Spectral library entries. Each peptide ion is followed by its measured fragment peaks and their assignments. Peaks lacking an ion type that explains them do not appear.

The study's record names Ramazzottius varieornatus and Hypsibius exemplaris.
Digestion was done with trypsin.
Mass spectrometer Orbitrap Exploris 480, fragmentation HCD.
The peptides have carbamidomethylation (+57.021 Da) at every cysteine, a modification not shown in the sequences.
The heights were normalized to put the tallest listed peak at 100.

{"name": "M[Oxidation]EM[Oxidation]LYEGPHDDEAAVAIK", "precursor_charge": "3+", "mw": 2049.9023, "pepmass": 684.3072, "ions": {"249.092": [74, "a2"], "259.075": [29, "b2-18"], "260.197": [82, "y2"], "277.086": [64, "b2"], "331.234": [58, "y3"], "360.122": [36, "b3-64"], "424.124": [57, "b3"], "583.297": [29, "y11^2"], "611.806": [100, "y12^2"], "662.979": [47, "prec-64^3"], "663.311": [73, "prec-64^3 isotope"], "667.324": [50, "y13-18^2"], "676.326": [46, "y13^2"], "757.866": [78, "y14^2"], "775.801": [22, "b13^2"], "814.396": [79, "y15^2"], "816.447": [21, "y8"], "887.921": [26, "y16^2"], "888.426": [37, "y16^2 isotope"], "931.477": [52, "y9"], "1068.533": [26, "y10"], "1222.618": [28, "y12"]}}
P(correct): 99%

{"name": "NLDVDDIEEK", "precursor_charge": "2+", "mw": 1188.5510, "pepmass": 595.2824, "ions": {"129.102": [22, "y1-18"], "147.113": [21, "y1"], "200.139": [100, "a2"], "228.134": [37, "b2"], "258.142": [10, "y2-18"], "276.157": [11, "y2"], "445.157": [13, "internal-DVDD"], "633.309": [11, "y5"], "847.411": [25, "y7"], "962.430": [62, "y8"]}}
P(correct): 99%